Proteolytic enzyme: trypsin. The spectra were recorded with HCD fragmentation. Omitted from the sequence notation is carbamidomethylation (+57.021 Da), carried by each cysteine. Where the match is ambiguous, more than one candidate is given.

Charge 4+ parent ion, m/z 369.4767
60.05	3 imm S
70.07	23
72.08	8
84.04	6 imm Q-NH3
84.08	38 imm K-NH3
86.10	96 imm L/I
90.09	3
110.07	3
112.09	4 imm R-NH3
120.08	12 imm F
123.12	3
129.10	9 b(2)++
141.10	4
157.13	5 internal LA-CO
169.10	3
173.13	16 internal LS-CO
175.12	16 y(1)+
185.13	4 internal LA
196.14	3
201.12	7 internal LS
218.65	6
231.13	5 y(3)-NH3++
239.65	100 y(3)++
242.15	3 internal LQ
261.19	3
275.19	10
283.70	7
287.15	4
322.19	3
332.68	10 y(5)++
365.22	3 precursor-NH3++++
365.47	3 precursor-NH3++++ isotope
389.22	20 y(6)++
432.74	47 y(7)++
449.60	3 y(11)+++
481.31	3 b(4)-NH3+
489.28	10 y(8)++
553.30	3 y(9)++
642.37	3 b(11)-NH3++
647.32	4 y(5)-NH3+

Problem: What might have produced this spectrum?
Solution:
#1 KKLQLSLADFRR	0.99

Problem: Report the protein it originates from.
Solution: Pescadillo homolog (PES1, O00541), residues 25 to 36.